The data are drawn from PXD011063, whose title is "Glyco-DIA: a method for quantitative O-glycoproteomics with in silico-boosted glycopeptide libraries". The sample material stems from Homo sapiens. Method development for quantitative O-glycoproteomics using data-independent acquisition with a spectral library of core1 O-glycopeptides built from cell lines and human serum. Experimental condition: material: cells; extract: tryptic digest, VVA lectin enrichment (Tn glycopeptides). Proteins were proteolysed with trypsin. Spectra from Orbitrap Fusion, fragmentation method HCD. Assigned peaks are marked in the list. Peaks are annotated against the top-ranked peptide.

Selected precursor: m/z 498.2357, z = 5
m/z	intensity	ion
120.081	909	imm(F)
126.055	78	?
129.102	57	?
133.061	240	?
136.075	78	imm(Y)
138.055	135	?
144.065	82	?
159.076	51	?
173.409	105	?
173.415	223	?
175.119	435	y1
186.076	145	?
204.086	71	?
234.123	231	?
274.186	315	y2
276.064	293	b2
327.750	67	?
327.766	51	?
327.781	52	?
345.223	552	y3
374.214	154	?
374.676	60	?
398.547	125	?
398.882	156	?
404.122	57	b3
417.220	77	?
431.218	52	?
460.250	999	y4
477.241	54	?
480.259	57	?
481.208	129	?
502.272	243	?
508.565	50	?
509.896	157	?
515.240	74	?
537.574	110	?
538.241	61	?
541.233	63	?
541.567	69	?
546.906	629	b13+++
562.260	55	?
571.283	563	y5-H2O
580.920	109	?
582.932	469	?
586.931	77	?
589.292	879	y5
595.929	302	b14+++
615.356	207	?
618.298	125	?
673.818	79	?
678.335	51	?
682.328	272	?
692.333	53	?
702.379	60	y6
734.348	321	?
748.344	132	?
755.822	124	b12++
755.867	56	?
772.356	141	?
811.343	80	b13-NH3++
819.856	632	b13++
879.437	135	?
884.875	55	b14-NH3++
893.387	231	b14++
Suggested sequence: DC[+57.0215]QLNAHKDHQYQFLEDAVR
Assignment confidence: 0.99
PTMs: carbamidomethylation on C2
Molecular formula: C106H159N33O35S
Calculated monoisotopic mass: 2486.1397 Da
Precursor mass error: +1.0 ppm
From protein: Transcription intermediary factor 1-beta (TRIM28, Q13263)
Measured neutral mass: 2486.142 Da